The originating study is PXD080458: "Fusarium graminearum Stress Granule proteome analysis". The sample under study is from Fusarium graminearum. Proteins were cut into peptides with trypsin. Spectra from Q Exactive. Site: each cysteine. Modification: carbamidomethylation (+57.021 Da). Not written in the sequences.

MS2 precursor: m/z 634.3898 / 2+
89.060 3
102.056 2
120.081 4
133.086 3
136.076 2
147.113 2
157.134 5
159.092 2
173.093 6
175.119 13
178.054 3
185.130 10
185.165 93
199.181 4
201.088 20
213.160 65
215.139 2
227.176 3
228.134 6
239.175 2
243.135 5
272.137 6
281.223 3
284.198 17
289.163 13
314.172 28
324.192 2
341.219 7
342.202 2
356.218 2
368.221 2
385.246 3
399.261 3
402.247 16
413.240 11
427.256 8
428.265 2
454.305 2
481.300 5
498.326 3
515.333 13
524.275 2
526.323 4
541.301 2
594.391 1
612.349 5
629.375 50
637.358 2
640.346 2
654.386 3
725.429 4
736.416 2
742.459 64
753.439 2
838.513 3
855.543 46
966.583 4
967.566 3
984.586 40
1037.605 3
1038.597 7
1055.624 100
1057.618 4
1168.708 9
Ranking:
1) VLAELLNLLNR - 99%
Modifications: none
Elemental formula: C57H102N16O16
Precursor error: -0.7 ppm
Intensity explained: 92%
Cleavages seen: 10 of 10
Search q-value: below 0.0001
Marked peaks:
89.060 3 ?
102.056 2 imm. E
120.081 4 ?
133.086 3 ?
136.076 2 ?
147.113 2 ?
157.134 5 int LA-CO
159.092 2 ?
173.093 6 int AE-CO
175.119 13 y1+
178.054 3 ?
185.130 10 int LA
185.165 93 a2+
199.181 4 int LL-CO
201.088 20 int AE
213.160 65 b2+
215.139 2 int EL-CO
227.176 3 int LL
228.134 6 int LN
239.175 2 ?
243.135 5 int EL
272.137 6 y2-NH3+
281.223 3 ?
284.198 17 b3+
289.163 13 y2+
314.172 28 int LAE
324.192 2 ?
341.219 7 int LLN
342.202 2 ?
356.218 2 int ELL
368.221 2 ?
385.246 3 a4+
399.261 3 ?
402.247 16 y3+
413.240 11 b4+
427.256 8 int LAEL
428.265 2 ?
454.305 2 int LLNL
481.300 5 ?
498.326 3 ?
515.333 13 y4+
524.275 2 ?
526.323 4 b5+
541.301 2 ?
594.391 1 ?
612.349 5 y5-NH3+
629.375 50 y5+
637.358 2 ?
640.346 2 ?
654.386 3 ?
725.429 4 y6-NH3+
736.416 2 ?
742.459 64 y6+
753.439 2 ?
838.513 3 y7-NH3+
855.543 46 y7+
966.583 4 y8-H2O+
967.566 3 y8-NH3+
984.586 40 y8+
1037.605 3 y9-H2O+
1038.597 7 y9-NH3+
1055.624 100 y9+
1057.618 4 ?
1168.708 9 y10+